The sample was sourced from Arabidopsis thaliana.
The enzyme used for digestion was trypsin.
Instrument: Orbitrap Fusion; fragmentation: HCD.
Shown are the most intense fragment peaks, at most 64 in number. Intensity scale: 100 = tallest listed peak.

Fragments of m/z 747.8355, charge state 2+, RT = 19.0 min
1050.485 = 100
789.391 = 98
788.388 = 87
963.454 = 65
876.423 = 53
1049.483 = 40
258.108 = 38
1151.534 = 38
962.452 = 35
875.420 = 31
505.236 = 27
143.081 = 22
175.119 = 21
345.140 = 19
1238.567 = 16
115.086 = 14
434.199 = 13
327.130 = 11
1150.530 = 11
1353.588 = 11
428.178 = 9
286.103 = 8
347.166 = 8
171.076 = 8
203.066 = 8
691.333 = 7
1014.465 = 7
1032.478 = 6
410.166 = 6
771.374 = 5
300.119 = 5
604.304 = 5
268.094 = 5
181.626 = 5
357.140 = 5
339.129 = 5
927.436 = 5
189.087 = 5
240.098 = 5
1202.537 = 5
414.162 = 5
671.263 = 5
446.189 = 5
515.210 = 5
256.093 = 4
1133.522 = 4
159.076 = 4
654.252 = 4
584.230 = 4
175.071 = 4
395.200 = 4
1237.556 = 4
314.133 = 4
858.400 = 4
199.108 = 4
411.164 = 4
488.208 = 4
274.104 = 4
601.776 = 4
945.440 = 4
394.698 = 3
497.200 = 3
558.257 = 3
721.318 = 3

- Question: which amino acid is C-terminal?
  Residue: arginine (R).

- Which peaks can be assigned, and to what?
  175.119 = y1 +R, 347.166 = y3 +GD, 434.199 = y4 +S, 505.236 = y5 +A, 604.304 = y6 +V, 691.333 = y7 +S, 788.388 = y8 +P, 394.698 = y8²⁺, 875.420 = y9 +S, 962.452 = y10 +S, 1049.483 = y11 +S, 1150.530 = y12 +T, 1237.556 = y13 +S, 143.081 = b2 +AA, 258.108 = b3 +D, 345.140 = b4 +S, 446.189 = b5 +T, 488.208 = y5-NH3, 858.400 = y9-NH3, 240.098 = b3-H2O, 327.130 = b4-H2O, 428.178 = b5-H2O, 515.210 = b6-H2O, 115.086 = a2, 159.076 = internal AS, 171.076 = internal ST-H2O, 175.071 = internal SS, 189.087 = internal ST, 203.066 = internal DS, 256.093 = internal ADS-H2O, 274.104 = internal ADS

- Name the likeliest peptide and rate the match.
  AADSTSSSPSVASGDR
P(correct): 0.99
Could also be: n/a